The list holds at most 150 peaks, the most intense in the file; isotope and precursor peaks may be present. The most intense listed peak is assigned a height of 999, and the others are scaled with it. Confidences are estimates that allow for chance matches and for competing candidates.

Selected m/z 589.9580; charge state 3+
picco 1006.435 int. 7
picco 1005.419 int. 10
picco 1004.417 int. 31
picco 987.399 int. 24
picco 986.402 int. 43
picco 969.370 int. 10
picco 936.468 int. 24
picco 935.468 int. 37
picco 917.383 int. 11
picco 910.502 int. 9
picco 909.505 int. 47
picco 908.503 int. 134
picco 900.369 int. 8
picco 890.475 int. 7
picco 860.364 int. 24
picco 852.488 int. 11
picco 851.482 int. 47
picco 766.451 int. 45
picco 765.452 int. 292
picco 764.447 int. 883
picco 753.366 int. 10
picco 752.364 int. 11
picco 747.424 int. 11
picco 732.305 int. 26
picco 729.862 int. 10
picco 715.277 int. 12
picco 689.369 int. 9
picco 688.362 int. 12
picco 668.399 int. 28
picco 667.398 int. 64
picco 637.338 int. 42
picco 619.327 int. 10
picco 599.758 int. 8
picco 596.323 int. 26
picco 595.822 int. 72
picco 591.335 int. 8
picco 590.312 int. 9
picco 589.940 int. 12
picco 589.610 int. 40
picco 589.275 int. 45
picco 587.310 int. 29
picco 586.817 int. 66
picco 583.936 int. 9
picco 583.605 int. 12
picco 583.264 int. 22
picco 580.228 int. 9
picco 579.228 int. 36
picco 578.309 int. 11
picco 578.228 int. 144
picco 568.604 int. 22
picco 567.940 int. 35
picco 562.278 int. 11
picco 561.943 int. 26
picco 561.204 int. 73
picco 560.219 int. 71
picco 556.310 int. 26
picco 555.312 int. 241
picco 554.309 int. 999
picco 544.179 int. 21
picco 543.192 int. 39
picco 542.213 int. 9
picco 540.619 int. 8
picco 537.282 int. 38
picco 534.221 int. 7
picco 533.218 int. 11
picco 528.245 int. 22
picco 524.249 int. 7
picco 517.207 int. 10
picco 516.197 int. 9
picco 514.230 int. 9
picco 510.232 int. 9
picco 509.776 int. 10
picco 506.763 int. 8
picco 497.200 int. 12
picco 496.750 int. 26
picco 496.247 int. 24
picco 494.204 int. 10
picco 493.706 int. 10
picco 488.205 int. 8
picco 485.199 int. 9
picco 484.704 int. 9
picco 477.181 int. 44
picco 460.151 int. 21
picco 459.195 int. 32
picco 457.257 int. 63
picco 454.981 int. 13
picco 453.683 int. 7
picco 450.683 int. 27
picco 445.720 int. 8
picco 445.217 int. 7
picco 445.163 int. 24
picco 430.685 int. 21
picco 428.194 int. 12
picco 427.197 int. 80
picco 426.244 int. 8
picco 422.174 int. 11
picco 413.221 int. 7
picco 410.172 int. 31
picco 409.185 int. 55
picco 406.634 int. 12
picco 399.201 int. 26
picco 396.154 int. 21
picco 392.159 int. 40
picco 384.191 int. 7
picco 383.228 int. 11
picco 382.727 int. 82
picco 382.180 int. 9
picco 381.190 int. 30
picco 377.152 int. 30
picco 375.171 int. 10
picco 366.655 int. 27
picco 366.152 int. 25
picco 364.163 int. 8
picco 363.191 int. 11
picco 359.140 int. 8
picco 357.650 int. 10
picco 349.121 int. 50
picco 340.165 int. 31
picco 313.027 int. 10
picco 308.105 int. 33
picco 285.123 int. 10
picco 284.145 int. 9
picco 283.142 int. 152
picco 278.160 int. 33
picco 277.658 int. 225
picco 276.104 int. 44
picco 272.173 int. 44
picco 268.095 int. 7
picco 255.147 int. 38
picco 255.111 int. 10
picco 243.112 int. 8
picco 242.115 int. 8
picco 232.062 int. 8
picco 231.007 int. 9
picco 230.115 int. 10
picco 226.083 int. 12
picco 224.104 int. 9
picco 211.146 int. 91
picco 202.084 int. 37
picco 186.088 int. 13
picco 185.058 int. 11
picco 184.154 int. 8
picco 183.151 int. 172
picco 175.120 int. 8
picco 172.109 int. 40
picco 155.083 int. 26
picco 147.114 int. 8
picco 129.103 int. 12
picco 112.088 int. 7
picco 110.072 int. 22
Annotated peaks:
ion	m/z
y1+	175.120
y2+	272.173
y4+	457.257
y5+	554.309
y5++	277.658
y6+	667.398
y7+	764.447
y7++	382.727
y8+	851.482
y8++	426.244
y9+	908.503
y12++	595.822
b2+	202.084
b3+	349.121
b4+	477.181
b5+	578.228
b7+	732.305
b8+	860.364
b9+	917.383
b10+	1004.417
y2-NH3+	255.147
y5-NH3+	537.282
y7-NH3+	747.424
y10-H2O++	509.776
y12-H2O++	586.817
y12-NH3++	587.310
y13-H2O++	637.338
b2-NH3+	185.058
b3-CH4SO+	285.123
b4-NH3+	460.151
b5-CH4SO+	514.230
b5-H2O+	560.219
b5-NH3+	561.204
b7-NH3+	715.277
b10-H2O+	986.402
PG internal	155.083
PL-CO internal	183.151
GQ internal	186.088
PL internal	211.146
GSP-H2O internal	224.104
QT internal	230.115
GSP internal	242.115
GQG internal	243.112
M[Oxidation]Q internal	276.104
PGQ internal	283.142
PGQG internal	340.165
M[Oxidation]QT-H2O internal	359.140
M[Oxidation]QT internal	377.152
QTPG internal	384.191
PGQGS internal	427.197
PGQGSP internal	524.249
immonium R-NH3	112.088
PL-CO internal iso1	184.154
y5++ iso1	278.160
PGQ internal iso1	284.145
y7++ iso1	383.228
y5+ iso1	555.312
y5+ iso2	556.310
b5+ iso1	579.228
b5+ iso2	580.228
y12++ iso1	596.323
y6+ iso1	668.399
y7+ iso1	765.452
y7+ iso2	766.451
y8+ iso1	852.488
y9+ iso1	909.505
y9+ iso2	910.502
b10-H2O+ iso1	987.399
b10+ iso1	1005.419
Possible sequences:
1. SNM[Oxidation]QTPGQGSPLPGQPR (99%)
Modifications: oxidation on M3
Elemental formula: C72H118N24O26S
Monoisotopic mass: 1766.8370 Da
Mass error: +8.6 ppm
Matched intensity: 79%
Backbone bonds with an ion: 13 of 16
Measured neutral mass: 1766.852 Da
Order not shown by the fragments: S1-N2, P6-G7, G14-Q15

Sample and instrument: Source species: Homo sapiens. Fragmentation was done with HCD.